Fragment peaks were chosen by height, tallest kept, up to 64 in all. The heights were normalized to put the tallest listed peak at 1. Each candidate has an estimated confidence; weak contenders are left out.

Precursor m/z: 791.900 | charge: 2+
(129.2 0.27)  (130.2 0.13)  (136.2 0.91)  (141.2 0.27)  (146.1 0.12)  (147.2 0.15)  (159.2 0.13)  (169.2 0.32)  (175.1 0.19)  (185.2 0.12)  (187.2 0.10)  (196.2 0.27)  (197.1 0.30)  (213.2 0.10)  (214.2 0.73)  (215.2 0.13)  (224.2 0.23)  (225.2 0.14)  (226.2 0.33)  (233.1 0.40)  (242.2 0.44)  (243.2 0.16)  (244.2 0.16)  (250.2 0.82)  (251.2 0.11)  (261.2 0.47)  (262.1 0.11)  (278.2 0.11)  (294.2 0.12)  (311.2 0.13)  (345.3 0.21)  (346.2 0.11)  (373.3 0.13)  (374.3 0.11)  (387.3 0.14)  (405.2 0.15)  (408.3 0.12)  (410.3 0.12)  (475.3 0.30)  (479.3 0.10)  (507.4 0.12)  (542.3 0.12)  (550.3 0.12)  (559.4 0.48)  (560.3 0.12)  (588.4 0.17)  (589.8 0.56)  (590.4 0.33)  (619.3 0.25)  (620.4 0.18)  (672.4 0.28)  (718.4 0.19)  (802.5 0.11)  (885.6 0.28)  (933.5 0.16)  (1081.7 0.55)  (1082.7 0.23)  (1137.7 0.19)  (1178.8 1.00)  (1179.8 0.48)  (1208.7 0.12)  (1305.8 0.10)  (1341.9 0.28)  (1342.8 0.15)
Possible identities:
#1 NYPAGFMDVITINK	high, 99%
Modifications: none
Elemental formula: C72H111N17O21S
Calculated monoisotopic mass: 1581.7861 Da
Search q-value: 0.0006
From protein: 40S ribosomal protein S4 (550651, A0A7M7RA30)
Residues: 81-94
Taxon: Apis mellifera
Observed mass: 1581.785 Da
Fragment ions:
mz,ion
129.2,y1-H2O
136.2,Imm-Y
147.2,y1
244.2,y2-NH3
250.2,a2
261.2,y2
278.2,b2
475.3,y4
588.4,y5
802.5,y7
933.5,y8
1137.7,y10
1208.7,y11
1305.8,y12

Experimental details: The analysed material came from Apis mellifera. Sample conditions: material: hemocytes; extract: cell-surface tryptic shaving peptides. Cleavage enzyme: trypsin. Spectra were recorded on Orbitrap Exploris 240 using HCD fragmentation. Low-resolution MS/MS; allow 0.5 m/z on fragment masses.